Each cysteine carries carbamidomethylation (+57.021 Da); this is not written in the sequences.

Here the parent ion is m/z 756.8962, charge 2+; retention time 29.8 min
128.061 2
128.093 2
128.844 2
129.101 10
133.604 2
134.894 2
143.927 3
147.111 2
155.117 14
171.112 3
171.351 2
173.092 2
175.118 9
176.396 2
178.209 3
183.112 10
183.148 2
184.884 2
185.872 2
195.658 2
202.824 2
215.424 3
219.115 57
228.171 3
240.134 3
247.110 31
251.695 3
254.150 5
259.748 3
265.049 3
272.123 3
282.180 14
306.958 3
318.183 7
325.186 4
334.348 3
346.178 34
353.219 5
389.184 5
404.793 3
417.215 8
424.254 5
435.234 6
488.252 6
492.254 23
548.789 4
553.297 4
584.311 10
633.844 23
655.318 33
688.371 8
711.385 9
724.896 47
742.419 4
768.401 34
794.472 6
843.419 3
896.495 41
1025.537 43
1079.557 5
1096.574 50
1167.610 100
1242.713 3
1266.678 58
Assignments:
175.118: y1 +R
435.234: y3 +PY
492.254: y4 +G
655.318: y5 +Y
768.401: y6 +L
896.495: y7 +K
1025.537: y8 +E
1096.574: y9 +A
548.789: y9²⁺
1167.610: y10 +A
584.311: y10²⁺
1266.678: y11 +V
633.844: y11²⁺
247.110: b2 +M[Oxidation]V
346.178: b3 +V
417.215: b4 +A
488.252: b5 +A
1079.557: y9-NH3
183.112: b2-CH4SO
282.180: b3-CH4SO
353.219: b4-CH4SO
424.254: b5-CH4SO
553.297: b6-CH4SO
794.472: b8-CH4SO
219.115: a2
318.183: a3
724.896: prec-CH4SO²⁺
171.112: internal VA
272.123: internal AAE
Possible sequences: {"M[Oxidation]VVAAEKLYGPYR": "confident, 99%"}
PTMs: oxidation on M1; Molecular formula: C69H109N17O19S; Calculated monoisotopic mass: 1511.7806 Da; Share of listed intensity explained: 84%; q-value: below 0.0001; From protein: Aminopeptidase N (Fjoh_1551, A5FJN6); Location: 255-267; Species: Flavobacterium johnsoniae; Neutral mass: 1511.778 Da; Residues whose order the peaks leave open: M1-V2, P11-Y12

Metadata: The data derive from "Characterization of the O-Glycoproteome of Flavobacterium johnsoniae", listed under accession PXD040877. The sample under study is from Flavobacterium johnsoniae UW101. Recorded for this sample: strain: UW101; extract: SDS-PAGE gel bands, trypsin digest. Proteolytic enzyme: trypsin. The spectra were recorded on Orbitrap Fusion Lumos.